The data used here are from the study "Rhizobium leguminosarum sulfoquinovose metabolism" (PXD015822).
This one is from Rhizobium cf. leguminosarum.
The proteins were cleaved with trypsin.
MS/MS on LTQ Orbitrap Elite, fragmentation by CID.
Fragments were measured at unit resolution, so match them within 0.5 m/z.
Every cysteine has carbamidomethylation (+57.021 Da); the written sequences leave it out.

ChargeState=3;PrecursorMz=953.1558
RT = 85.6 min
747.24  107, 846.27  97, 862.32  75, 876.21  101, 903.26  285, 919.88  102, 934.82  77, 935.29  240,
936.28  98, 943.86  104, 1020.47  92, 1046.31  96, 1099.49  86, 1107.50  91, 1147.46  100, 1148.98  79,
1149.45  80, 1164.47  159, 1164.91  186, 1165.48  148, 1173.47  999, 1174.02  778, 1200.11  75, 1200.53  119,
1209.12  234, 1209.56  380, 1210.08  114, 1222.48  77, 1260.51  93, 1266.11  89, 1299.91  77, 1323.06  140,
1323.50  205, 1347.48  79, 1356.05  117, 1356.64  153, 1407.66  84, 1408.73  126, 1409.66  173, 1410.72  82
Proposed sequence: LVDIAPEGLNHVLYTN[Deamidated]SGSESVETALK
Assignment confidence: 0.95
Lower-ranked matches: -
PTMs: deamidation on N16 | Chemical formula: C125H201N31O45 | Error: +2.2 ppm | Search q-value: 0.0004
What each peak is:
m/z 1173.47: y22(2+)
m/z 1209.56: y23(2+)
m/z 1323.50: y13
m/z 1323.06: y25(2+)
m/z 1356.05: b26(2+)
m/z 747.24: y7
m/z 919.88: b17(2+)
m/z 876.21: y8 or b16(2+)
m/z 1020.47: y10
m/z 1107.50: y11
m/z 1099.49: b21(2+)
m/z 1149.45: b22(2+)
m/z 1222.48: y12
m/z 1299.91: b25(2+)
m/z 1200.11: y23-H2O(2+)